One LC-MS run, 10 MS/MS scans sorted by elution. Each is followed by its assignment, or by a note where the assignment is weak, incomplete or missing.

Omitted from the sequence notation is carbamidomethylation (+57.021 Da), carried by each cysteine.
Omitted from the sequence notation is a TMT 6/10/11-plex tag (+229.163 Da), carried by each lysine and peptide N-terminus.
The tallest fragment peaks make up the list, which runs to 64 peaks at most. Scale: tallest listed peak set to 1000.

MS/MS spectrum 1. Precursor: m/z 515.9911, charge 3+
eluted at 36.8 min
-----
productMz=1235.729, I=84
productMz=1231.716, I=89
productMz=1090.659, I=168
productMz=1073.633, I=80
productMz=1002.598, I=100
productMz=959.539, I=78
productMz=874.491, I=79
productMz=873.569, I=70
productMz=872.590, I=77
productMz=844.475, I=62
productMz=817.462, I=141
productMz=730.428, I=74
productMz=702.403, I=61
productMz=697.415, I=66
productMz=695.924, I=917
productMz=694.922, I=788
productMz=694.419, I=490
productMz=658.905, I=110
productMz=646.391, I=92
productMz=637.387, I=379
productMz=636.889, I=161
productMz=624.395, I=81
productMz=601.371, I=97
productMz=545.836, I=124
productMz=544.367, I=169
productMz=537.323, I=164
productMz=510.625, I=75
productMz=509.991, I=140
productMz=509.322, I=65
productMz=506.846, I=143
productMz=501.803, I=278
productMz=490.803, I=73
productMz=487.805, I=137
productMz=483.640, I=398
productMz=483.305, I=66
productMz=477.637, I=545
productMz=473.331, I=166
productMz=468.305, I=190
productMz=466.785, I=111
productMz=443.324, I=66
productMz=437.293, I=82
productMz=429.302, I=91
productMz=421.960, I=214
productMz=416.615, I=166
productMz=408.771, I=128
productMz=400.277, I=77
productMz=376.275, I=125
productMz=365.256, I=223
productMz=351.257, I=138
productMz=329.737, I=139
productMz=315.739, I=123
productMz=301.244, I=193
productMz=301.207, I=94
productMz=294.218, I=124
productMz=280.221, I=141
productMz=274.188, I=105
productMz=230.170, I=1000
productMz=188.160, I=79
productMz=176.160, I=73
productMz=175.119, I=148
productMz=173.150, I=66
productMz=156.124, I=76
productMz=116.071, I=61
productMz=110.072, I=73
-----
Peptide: KAASGEAKP
Match confidence: very high
Alternative assignments: none found
Fragment matches: y1 = 116.071 | whole tag = 230.170 | b1^2+ = 294.218 | b2^2+ = 329.737 | b3^2+ = 365.256 | b4^2+ = 408.771 | y2 = 473.331 | b6^2+ = 501.803 | precursor-H2O^3+ = 509.991 | b7^2+ = 537.323 | y3 = 544.367 | y5 = 730.428 | y6 = 817.462 | y8 = 959.539 | b6 = 1002.598 | b7 = 1073.633

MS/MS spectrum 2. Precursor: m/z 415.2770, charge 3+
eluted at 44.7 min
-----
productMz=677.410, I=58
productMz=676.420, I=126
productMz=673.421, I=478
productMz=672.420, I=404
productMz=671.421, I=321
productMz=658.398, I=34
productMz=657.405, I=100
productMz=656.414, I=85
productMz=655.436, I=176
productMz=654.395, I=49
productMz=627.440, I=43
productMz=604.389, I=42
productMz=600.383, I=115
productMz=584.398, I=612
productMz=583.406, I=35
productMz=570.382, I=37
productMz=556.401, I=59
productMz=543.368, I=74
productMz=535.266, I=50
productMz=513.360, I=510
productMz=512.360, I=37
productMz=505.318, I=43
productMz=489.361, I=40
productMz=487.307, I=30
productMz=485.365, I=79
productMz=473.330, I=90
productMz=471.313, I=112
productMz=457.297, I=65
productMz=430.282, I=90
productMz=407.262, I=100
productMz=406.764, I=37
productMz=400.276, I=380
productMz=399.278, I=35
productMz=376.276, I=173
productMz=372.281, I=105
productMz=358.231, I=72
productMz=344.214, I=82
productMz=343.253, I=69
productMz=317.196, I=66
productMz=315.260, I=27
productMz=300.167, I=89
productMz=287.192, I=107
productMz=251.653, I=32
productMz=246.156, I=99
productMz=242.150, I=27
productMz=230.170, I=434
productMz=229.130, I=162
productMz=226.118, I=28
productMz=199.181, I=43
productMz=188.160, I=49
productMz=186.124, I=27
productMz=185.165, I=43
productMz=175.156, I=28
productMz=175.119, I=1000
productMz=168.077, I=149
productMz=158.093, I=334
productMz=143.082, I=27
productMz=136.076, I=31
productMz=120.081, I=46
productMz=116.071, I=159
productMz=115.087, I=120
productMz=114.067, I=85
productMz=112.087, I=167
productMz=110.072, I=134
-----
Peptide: LLGANIRVR at M+3
Match confidence: high
Alternative assignments: none found
Fragment matches: R-NH3 immonium = 112.087 | y1-NH3 = 158.093 | y1 = 175.119 | whole tag = 230.170 | internal LGA = 242.150 | a1 = 315.260 | b1 = 343.253 | y3 = 430.282 | a3 = 485.365 | b3 = 513.360 | y4 = 543.368 | a4 = 556.401 | b4 = 584.398 | y5 = 657.405

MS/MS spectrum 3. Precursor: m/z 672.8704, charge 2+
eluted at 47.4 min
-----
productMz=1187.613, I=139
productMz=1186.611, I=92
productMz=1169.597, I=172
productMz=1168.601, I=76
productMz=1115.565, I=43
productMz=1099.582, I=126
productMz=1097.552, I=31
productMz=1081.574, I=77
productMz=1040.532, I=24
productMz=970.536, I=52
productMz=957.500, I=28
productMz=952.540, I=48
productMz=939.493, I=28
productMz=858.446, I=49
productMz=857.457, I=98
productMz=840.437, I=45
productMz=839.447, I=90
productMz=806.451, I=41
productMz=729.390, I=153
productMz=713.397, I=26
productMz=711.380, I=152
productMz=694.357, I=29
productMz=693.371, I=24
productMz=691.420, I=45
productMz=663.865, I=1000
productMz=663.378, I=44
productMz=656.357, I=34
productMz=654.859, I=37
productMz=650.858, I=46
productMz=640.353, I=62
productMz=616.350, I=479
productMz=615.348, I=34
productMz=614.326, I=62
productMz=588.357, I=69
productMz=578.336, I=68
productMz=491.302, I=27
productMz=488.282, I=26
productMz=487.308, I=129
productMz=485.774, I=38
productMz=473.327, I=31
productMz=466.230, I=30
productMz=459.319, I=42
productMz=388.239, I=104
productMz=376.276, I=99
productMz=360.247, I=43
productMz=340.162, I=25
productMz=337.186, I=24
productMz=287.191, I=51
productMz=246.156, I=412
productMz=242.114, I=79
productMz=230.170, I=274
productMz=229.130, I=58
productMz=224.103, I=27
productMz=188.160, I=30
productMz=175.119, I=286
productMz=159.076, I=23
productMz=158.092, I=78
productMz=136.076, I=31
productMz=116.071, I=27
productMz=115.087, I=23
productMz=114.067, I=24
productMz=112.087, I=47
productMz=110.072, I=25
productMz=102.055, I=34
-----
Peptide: no reliable match

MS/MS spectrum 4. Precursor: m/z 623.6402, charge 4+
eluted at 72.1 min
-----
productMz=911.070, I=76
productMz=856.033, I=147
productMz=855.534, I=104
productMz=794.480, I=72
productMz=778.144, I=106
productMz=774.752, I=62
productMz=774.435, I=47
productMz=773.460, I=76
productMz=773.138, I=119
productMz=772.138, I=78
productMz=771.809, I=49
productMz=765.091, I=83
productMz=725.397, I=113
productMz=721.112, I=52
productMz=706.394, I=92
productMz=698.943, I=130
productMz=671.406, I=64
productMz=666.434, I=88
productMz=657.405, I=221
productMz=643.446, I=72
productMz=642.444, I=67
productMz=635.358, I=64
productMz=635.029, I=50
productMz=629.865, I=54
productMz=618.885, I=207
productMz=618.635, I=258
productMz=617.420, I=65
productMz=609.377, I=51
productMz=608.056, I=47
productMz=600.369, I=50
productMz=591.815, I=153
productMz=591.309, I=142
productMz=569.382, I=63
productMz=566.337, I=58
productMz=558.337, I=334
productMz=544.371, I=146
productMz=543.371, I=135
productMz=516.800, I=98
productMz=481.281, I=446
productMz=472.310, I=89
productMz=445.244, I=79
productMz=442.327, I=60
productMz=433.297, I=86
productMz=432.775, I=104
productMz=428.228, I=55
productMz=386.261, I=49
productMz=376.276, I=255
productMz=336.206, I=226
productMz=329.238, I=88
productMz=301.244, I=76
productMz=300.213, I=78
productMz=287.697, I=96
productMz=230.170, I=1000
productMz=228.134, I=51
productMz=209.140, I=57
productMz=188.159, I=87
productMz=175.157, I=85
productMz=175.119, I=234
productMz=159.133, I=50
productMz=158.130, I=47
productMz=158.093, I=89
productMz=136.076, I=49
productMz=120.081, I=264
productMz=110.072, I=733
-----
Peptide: GLRN(deam)DKDKPLPPLLAR
Match confidence: very low
Alternative assignments: none found
Fragment matches: y1-NH3 = 158.093 | y1 = 175.119 | whole tag = 230.170 | b4^2+ = 336.206 | y5 = 569.382 | b10^3+ = 609.377 | y9^2+ = 617.420 | b7^2+ = 629.865 | y6 = 666.434 | b4 = 671.406 | b15^3+ = 773.138 | y12^2+ = 911.070

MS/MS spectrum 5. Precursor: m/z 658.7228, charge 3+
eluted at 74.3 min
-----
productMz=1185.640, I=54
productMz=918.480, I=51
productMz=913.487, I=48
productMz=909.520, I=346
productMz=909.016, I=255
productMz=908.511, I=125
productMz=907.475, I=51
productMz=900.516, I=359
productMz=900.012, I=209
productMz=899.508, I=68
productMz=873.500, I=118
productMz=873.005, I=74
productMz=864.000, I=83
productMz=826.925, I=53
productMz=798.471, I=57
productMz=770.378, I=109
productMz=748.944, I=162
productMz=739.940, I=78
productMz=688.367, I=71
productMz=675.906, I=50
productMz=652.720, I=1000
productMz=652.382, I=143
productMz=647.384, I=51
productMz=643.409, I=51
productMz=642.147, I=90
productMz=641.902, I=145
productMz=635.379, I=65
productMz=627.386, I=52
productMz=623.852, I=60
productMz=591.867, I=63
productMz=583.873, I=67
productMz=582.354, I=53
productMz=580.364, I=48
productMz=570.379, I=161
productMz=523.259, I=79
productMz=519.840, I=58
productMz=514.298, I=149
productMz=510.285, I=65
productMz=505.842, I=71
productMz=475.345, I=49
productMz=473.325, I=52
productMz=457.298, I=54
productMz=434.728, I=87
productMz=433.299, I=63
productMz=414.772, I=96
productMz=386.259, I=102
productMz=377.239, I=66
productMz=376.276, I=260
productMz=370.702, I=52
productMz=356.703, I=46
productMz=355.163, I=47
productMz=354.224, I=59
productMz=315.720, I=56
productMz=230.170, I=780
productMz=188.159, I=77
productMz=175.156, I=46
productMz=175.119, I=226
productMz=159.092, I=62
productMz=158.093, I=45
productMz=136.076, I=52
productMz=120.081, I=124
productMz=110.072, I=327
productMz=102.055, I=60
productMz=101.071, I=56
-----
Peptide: unknown

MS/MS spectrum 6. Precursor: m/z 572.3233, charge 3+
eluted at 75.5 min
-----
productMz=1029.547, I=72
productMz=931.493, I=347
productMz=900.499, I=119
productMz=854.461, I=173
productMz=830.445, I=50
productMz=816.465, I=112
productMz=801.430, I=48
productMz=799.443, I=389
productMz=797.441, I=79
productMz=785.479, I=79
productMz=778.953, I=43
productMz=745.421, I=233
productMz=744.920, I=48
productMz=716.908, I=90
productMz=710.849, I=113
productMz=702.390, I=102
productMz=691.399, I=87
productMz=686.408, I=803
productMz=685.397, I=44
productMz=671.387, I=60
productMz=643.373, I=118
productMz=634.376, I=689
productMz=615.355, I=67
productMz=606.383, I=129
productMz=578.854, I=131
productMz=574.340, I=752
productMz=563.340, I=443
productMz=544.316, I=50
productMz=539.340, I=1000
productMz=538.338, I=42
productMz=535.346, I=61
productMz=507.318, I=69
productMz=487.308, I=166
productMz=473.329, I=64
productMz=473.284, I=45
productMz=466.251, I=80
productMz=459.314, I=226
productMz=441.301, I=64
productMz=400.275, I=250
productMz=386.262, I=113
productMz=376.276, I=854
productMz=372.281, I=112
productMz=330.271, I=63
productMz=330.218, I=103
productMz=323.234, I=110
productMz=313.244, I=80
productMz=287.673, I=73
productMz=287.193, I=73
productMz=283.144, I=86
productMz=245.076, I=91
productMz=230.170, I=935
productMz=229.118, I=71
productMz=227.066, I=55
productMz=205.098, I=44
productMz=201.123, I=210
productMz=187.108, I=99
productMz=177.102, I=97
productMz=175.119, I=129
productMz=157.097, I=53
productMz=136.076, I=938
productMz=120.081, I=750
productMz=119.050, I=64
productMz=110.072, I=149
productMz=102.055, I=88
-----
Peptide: GLSSILDPARWNR at M+1
Match confidence: high
Alternative assignments: none found
Fragment matches: y1 = 175.119 | whole tag = 230.170 | b1 = 287.193 | a2 = 372.281 | b2 = 400.275 | a3 = 459.314 | b3 = 487.308 | b4 = 574.340 | y5 = 702.390 | y6 = 799.443

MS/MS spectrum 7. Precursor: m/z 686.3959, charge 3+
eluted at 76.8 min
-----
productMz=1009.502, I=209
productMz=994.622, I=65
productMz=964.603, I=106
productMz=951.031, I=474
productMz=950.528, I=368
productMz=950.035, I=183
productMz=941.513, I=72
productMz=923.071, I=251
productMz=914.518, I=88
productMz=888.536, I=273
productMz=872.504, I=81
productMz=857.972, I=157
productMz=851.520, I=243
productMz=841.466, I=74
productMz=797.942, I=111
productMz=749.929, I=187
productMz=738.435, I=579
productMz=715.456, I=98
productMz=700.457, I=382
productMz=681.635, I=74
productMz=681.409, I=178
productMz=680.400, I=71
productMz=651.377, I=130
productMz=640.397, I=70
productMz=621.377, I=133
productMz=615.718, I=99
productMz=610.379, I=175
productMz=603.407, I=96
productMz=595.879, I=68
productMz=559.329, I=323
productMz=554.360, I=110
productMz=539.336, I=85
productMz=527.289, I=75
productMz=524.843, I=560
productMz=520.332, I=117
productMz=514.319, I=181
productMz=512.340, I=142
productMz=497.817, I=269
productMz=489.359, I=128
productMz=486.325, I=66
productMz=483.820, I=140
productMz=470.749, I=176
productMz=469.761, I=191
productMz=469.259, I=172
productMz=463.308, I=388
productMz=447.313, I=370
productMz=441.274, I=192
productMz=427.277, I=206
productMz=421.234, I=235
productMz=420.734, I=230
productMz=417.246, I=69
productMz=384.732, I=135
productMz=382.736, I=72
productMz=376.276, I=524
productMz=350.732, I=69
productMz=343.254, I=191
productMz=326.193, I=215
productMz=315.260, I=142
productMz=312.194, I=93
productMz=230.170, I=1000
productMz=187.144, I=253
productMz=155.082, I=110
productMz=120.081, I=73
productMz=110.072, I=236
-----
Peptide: ITN(deam)FSTDIKDSK
Match confidence: low
Alternative assignments: none found
Fragment matches: F immonium = 120.081 | whole tag = 230.170 | a1 = 315.260 | b1 = 343.254 | y1 = 376.276 | y2 = 463.308 | y5^2+ = 524.843 | b3 = 559.329 | y9^2+ = 749.929 | b10^2+ = 797.942 | y11^2+ = 857.972 | b7 = 1009.502

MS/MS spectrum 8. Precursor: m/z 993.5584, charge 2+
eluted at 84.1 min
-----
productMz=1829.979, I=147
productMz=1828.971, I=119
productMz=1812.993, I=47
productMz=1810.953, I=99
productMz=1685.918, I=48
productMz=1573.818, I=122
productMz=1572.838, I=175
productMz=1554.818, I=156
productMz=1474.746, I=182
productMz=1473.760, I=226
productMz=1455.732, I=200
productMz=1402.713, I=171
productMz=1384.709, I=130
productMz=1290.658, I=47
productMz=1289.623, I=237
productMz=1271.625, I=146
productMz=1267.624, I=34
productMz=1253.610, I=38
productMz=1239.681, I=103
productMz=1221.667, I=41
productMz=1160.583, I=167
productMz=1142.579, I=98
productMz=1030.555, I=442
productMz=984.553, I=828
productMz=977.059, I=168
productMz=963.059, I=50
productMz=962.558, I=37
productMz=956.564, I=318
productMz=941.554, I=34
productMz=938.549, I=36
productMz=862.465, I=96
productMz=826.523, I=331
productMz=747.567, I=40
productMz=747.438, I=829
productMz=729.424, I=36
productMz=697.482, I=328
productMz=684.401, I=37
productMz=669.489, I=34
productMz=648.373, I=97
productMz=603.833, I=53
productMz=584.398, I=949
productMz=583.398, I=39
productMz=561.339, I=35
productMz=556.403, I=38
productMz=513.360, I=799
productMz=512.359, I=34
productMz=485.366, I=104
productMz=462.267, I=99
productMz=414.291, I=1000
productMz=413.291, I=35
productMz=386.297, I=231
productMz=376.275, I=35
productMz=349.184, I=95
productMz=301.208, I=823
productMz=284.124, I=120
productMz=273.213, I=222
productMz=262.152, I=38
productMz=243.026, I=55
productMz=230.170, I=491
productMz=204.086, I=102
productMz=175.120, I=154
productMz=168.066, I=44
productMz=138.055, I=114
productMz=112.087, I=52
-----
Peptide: none found

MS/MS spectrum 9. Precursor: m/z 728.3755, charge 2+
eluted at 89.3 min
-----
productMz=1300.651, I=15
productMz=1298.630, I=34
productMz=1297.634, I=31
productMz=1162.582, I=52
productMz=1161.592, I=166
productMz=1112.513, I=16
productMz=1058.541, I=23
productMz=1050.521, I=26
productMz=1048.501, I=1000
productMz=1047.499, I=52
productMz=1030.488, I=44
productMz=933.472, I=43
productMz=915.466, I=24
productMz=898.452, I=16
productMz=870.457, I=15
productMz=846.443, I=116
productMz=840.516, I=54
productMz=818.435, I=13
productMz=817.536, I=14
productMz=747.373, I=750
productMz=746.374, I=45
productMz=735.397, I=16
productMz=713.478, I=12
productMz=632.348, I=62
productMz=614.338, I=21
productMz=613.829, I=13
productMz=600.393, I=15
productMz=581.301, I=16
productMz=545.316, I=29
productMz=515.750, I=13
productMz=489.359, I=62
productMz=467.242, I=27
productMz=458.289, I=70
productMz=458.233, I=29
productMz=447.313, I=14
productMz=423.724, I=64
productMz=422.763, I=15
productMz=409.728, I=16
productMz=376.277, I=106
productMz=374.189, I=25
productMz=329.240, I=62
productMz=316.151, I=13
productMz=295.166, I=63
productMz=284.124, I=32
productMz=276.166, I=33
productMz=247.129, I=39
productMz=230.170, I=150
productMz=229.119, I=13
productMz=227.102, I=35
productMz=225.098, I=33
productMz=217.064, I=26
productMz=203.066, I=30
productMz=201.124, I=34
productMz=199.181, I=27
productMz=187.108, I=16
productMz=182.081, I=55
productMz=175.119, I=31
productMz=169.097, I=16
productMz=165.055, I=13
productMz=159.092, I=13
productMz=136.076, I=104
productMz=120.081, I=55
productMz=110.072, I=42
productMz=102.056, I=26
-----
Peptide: VESSDVSDLLY
Match confidence: very high
Alternative assignments: none found
Fragment matches: E immonium = 102.056 | Y immonium = 136.076 | internal VS-H2O = 169.097 | y1 = 182.081 | internal VS = 187.108 | internal DL-CO = 201.124 | internal SD = 203.066 | internal DL = 229.119 | whole tag = 230.170 | y2 = 295.166 | internal SDL = 316.151 | b1 = 329.240 | b3 = 545.316 | b4-H2O = 614.338 | b4 = 632.348 | b5 = 747.373 | b6 = 846.443 | b7-H2O = 915.466 | b7 = 933.472 | b8-H2O = 1030.488 | b8 = 1048.501 | b9 = 1161.592

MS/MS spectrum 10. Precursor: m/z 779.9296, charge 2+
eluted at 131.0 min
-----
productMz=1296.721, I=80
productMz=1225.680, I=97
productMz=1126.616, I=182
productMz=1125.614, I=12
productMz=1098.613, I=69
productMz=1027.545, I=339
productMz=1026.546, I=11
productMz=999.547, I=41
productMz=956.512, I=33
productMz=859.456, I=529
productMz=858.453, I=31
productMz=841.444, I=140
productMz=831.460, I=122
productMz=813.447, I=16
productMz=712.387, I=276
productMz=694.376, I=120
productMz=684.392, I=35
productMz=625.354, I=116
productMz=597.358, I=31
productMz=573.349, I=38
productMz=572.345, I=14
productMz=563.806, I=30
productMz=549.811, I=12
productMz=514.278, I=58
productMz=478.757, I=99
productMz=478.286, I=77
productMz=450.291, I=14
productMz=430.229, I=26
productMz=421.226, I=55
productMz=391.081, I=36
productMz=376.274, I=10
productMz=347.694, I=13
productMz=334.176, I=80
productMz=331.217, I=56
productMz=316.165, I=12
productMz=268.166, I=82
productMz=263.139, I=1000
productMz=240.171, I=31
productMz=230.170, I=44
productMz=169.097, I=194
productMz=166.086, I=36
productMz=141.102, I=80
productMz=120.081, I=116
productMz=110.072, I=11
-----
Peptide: TFFSFPAVVAPF
Match confidence: very high
Alternative assignments: none found
Fragment matches: F immonium = 120.081 | internal PA-CO = 141.102 | y1 = 166.086 | internal PA = 169.097 | whole tag = 230.170 | y2 = 263.139 | internal PAV = 268.166 | y3-H2O = 316.165 | b1 = 331.217 | y3 = 334.176 | a2 = 450.291 | b2 = 478.286 | a3 = 597.358 | b3 = 625.354 | a4 = 684.392 | b4-H2O = 694.376 | b4 = 712.387 | a5 = 831.460 | b5-H2O = 841.444 | b5 = 859.456 | b6 = 956.512 | a7 = 999.547 | b7 = 1027.545 | a8 = 1098.613 | b8 = 1126.616 | b9 = 1225.680 | b10 = 1296.721

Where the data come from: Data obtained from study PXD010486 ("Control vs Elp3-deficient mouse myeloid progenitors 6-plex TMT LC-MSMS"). Sample organism: Mus musculus. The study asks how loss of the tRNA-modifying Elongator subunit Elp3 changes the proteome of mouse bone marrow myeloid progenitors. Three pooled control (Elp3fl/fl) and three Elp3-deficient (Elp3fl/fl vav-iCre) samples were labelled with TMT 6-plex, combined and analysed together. The sample: material: bone marrow myeloid progenitor cells (Lineage- Sca1- Kit+); genotypes mixed: control (Elp3 floxed) and Elp3-deficient (Elp3 floxed vav-iCre), 3 each. Digestion: trypsin. Analysis was carried out on Q Exactive.